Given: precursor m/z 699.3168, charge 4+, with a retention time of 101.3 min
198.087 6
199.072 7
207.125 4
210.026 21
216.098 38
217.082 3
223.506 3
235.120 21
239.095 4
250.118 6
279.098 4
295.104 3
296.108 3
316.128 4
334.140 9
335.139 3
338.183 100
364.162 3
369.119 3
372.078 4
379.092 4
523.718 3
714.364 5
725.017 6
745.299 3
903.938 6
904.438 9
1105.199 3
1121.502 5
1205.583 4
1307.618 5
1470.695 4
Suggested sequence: TNYDEPHMYTDFEETKAIRDYR (confidence 60%); other (confidence 40%)
Peak assignments: y2 = 338.183; b2 = 216.098; internal-PH = 235.120; y14++ 13C = 904.438; b2-NH3 = 199.072; y14++ = 903.938; b2-H2O = 198.087; y11++ = 714.364; internal-YD = 279.098; internal-PH-CO = 207.125; internal-TD = 217.082; internal-PHMYTD = 745.299; internal-EPH = 364.162

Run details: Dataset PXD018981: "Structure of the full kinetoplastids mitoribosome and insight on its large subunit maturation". The study covers Leishmania tarentolae and Trypanosoma cruzi cruzi. The digesting enzyme was trypsin. The spectra were recorded on Q Exactive.